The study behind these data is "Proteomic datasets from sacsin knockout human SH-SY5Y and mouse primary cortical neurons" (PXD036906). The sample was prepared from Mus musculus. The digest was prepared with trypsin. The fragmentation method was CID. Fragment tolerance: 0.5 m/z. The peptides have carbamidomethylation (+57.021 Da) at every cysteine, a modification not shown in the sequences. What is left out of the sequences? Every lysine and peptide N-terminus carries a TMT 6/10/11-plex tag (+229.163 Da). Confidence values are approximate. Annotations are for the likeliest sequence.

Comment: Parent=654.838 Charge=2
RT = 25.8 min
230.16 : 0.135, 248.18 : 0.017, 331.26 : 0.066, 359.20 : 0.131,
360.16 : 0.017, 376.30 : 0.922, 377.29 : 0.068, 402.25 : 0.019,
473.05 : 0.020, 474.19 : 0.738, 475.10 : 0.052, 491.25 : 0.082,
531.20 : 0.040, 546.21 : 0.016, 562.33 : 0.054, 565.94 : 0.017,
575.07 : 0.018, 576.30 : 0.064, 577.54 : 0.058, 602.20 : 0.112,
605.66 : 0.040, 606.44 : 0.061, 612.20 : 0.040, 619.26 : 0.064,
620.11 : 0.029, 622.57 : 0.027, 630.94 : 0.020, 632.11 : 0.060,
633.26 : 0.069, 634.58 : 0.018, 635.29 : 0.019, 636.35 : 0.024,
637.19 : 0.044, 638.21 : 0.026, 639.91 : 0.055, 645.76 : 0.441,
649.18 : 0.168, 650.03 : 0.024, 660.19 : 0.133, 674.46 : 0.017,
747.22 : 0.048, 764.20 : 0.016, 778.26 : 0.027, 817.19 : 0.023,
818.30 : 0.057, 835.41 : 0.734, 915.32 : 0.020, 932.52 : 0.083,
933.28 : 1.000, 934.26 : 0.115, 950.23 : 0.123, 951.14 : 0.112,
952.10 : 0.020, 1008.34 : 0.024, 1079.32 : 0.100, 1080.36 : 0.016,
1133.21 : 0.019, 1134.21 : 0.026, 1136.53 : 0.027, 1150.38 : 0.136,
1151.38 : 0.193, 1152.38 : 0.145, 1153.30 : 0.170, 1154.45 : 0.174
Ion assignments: 376.30 y_1; 491.25 y_2; 562.33 y_3; 649.18 y_4; 778.26 y_5; 835.41 y_6; 950.23 y_7; 359.20 b_1; 474.19 b_2; 531.20 b_3; 660.19 b_4; 747.22 b_5; 933.28 b_7; 932.52 y_7-18; 915.32 b_7-18; 331.26 a_1; 645.76 precursor-18^2+; 360.16 b_1 iso1; 377.29 y_1 iso1; 475.10 b_2 iso1; 650.03 y_4 iso1; 934.26 b_7 iso1
What it could be: {"EDGESADK": 0.99}
Formula: C48[13C]8H91N11[15N]2O22
Backbone bonds with an ion: 7 of 7
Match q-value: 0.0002
Protein: Breakpoint cluster region protein (Bcr, Q6PAJ1)
Location: 988-995
Taxon: Mus musculus